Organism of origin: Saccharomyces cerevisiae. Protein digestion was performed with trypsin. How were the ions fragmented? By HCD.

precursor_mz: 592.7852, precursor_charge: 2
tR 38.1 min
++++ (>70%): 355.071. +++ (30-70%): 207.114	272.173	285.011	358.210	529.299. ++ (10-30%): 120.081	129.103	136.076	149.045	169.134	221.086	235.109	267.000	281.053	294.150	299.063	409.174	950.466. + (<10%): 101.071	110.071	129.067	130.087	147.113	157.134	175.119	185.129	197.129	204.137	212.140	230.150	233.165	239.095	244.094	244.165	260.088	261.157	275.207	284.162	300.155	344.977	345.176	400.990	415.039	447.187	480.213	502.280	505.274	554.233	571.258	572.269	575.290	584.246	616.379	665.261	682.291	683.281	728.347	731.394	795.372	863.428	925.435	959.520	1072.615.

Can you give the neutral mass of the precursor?
1183.556 Da, where the mass equals 2 times (m/z − 1.00728).

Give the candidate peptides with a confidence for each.
SFSGDVSFPGGK - 99%

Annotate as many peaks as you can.
Imm-F: 120.081
y1-H2O: 129.103
y1-NH3: 130.087
y1: 147.113
y2: 204.137
a2: 207.114
b2: 235.109
internal-SGD: 260.088
y3: 261.157
a3: 294.150
y4: 358.210
y5: 505.274
y6-NH3: 575.290
y9: 863.428
y10: 950.466

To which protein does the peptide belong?
Peroxisomal coenzyme A diphosphatase 1, peroxisomal (PCD1, Q12524), residues 67 to 78.

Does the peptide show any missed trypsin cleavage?
No, none.

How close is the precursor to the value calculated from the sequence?
The calculated m/z equals 592.7828; accordingly, the error equals +4.1 ppm.

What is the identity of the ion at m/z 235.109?
m/z 235.109 represents b2, namely the first 2 residues (SF), charge 1+.